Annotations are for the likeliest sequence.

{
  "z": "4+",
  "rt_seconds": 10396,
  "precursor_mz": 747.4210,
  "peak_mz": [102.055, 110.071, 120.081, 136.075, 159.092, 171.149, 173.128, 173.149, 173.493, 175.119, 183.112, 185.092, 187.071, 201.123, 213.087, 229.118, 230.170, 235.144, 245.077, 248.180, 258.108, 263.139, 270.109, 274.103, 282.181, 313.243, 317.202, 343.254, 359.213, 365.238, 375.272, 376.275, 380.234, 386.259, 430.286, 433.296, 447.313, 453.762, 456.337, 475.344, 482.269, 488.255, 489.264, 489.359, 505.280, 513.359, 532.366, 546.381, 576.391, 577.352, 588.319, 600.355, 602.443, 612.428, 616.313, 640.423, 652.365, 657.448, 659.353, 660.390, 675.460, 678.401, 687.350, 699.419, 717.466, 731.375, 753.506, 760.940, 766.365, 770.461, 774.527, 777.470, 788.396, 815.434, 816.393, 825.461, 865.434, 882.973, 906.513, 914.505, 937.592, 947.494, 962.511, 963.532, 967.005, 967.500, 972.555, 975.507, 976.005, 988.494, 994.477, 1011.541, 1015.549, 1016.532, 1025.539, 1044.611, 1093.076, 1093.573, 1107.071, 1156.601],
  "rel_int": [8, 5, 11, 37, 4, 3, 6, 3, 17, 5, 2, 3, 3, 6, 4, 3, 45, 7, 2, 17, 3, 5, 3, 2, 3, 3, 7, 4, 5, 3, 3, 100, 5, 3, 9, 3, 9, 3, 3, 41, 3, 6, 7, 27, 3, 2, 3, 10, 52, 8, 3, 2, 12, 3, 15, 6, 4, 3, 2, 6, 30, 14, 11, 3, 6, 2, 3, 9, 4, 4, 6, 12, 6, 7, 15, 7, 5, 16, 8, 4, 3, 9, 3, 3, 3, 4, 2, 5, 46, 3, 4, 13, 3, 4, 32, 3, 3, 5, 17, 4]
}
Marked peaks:
m/z 376.28: y1 +K[TMT6plex]
m/z 475.34: y2 +V
m/z 576.39: y3 +T
m/z 675.46: y4 +V
m/z 774.53: y5 +V
m/z 937.59: y6 +Y
m/z 317.20: b1 +[TMT6plex]-S
m/z 430.29: b2 +I
m/z 577.35: b3 +F
m/z 678.40: b4 +T
m/z 777.47: b5 +V
m/z 906.51: b6 +E
m/z 963.53: b7 +G
m/z 760.94: b10^2+ +AEK[TMT6plex]
m/z 825.46: b11^2+ +E
m/z 882.97: b12^2+ +D
m/z 947.49: b13^2+ +E
m/z 976.01: b14^2+ +G
m/z 1025.54: b15^2+ +V
m/z 1107.07: b16^2+ +Y
m/z 1156.60: b17^2+ +V
m/z 657.45: y4-H2O
m/z 660.39: b4-H2O
m/z 967.01: b14-H2O^2+
m/z 967.50: b14-NH3^2+
m/z 1016.53: b15-H2O^2+
m/z 173.13: int(TV-CO)
m/z 183.11: int(TV-H2O)
m/z 187.07: int(EG)
m/z 201.12: int(TV)
m/z 229.12: int(VE)
m/z 235.14: int(VY-CO)
m/z 245.08: int(ED)
m/z 258.11: int(EGA)
m/z 263.14: int(VY)
m/z 731.38: int(EK[TMT6plex]ED)
m/z 102.06: Imm-E
m/z 120.08: Imm-F
m/z 136.08: Imm-Y
m/z 230.17: tag ion
Proposed sequence: [TMT6plex]-SIFTVEGAEK[TMT6plex]EDEGVYVVTVK[TMT6plex] - firm
Modified residues: a TMT 6/10/11-plex tag on the N-terminus, a TMT 6/10/11-plex tag on K10 and a TMT 6/10/11-plex tag on K21
Elemental formula: C127[13C]12H223N26[15N]3O42
Theoretical neutral mass: 2985.6519 Da
Intensity explained: 64%
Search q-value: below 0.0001
Neutral mass: 2985.655 Da

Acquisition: The biological source of the sample is Sus scrofa domesticus. Experimental condition: strain: Large White; material: myocardial tissue. Protease: trypsin. Recorded with HCD fragmentation (instrument: Orbitrap Fusion).